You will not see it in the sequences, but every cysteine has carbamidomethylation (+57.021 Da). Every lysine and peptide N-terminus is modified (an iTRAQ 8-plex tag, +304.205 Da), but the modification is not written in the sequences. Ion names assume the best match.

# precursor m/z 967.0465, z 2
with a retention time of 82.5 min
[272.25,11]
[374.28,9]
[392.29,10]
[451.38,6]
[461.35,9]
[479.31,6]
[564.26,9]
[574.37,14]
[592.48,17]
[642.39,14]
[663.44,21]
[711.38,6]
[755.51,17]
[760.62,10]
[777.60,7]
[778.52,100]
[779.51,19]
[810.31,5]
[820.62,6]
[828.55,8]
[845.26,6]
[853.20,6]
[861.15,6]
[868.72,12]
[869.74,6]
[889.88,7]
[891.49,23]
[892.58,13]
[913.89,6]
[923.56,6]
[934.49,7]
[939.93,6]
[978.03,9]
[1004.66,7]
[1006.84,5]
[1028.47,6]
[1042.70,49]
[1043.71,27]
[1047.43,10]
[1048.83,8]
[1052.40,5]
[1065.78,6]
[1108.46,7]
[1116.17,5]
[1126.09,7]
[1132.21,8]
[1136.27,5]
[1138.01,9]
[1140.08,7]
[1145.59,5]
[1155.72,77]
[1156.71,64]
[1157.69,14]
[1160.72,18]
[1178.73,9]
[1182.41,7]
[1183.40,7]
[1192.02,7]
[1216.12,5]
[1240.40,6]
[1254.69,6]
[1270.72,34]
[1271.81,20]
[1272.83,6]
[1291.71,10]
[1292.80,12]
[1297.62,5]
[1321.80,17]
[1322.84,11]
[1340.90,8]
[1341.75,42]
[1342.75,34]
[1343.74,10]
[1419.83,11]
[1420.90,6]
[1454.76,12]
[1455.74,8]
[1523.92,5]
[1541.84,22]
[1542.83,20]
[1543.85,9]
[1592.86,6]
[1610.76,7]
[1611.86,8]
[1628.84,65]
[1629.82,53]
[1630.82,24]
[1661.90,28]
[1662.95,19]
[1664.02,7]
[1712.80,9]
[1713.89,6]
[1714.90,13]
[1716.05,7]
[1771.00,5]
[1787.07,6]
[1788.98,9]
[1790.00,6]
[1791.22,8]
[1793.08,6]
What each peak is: y2 +PR (272.25); y5 +QIE (642.39); y6 +L (755.51); y7 +L (868.72); y9 +SS (1042.70); y10 +I (1155.72); y11 +D (1270.72); y12 +A (1341.75); y13 +L (1454.76); y14 +S (1541.84); b1 +S (392.29); b2 +S (479.31); b3 +L (592.48); b4 +A (663.44); b5 +D (778.52); b6 +I (891.49); b9 +SSL (1178.73); b10 +L (1291.71); b11 +Q (1419.83); b13 +IE (1661.90); y14-H2O (1523.92); b2-H2O (461.35); b3-H2O (574.37); b9-H2O (1160.72); a2 (451.38); a3 (564.26); b5 isotope (779.51); y7 isotope (869.74); b6 isotope (892.58); y9 isotope (1043.71); y10 isotope (1156.71); y11 isotope (1271.81); y12 isotope (1342.75); b11 isotope (1420.90); y13 isotope (1455.74); y14 isotope (1542.83); b13 isotope (1662.95)
Call: SSLADISSLLQIEPR
Assignment confidence: high, 99%
Theoretical neutral mass: 1932.0835 Da
Intensity explained: 58%
Bond coverage: 11 of 14
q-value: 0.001
Protein match: Mitochondrial import receptor subunit TOM34 (Tomm34, Q3KRD5)
Residues: 279-293
Residues whose order the peaks leave open: I12-E13, P14-R15

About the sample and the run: The biological material was derived from Rattus rattus. Conditions of this sample: material: INS-1E insulinoma cells; strain: INS-1E. Cleavage enzyme: trypsin. Peptides were fragmented with CID and the spectra were recorded on LTQ Orbitrap Velos. Fragment masses are of low resolution, good to about 0.5 m/z.